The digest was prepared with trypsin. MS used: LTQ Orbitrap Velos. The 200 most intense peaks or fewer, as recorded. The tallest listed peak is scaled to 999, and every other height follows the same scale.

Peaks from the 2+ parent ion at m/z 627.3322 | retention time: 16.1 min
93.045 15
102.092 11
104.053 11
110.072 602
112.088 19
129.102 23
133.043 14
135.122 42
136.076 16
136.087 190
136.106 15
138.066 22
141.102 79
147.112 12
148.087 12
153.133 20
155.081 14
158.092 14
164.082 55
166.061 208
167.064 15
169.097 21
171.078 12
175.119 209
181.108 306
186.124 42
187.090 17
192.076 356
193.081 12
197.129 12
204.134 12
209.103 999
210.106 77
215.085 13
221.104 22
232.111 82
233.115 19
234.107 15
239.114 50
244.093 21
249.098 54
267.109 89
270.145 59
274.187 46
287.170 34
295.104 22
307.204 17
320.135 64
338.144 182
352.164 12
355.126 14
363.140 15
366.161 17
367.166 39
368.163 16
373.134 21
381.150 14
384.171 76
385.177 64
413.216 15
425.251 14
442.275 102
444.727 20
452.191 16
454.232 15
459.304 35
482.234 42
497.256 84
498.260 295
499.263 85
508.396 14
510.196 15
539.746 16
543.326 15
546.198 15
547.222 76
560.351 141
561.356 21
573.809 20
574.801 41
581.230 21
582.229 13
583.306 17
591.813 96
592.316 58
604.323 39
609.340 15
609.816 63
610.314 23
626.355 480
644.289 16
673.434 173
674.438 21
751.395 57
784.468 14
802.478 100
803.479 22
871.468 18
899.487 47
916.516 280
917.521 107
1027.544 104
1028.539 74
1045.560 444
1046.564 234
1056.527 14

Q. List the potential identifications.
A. AHENEITK(cam)VR
Confidence: 90%
Other contenders: none in contention

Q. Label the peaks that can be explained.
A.
b2: 209.103
immonium H: 110.072
y8: 1045.560
a2: 181.108
y7: 916.516
y8 isotope: 1046.564
y1: 175.119
b3: 338.144
y5: 673.434
y4: 560.351
y7 isotope: 917.521
y8-H2O: 1027.544
y3-NH3: 442.275
y6: 802.478
y9++: 591.813
internal HE: 267.109
b2 isotope: 210.106
y8-H2O isotope: 1028.539
b3-H2O: 320.135
y9++ isotope: 592.316
internal HE-H2O: 249.098
internal HE-CO: 239.114
y7-NH3: 899.487
y2: 274.187
b8-NH3++: 482.234
y3: 459.304
internal TK(cam): 287.170
y6 isotope: 803.479
y5 isotope: 674.438
internal ENE: 373.134
y4 isotope: 561.356
b5: 581.230
internal EN: 244.093
immonium R-NH3: 112.088
y9-NH3++: 583.306
b4: 452.191
internal HEN-H2O: 363.140
y4-NH3: 543.326
internal HENE: 510.196
y6-H2O: 784.468
internal ENE-H2O: 355.126
y1-NH3: 158.092
internal HEN: 381.150
b5 isotope: 582.229

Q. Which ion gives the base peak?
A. The annotation at m/z 209.103 is b2, which stands for the first 2 residues (AH), charge 1+.

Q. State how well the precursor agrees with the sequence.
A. That is an error of -2.0 ppm, since the calculated m/z is 627.3335.

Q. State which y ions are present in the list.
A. y1, y2, y3, y4, y5, y6, y7, y8 and y9.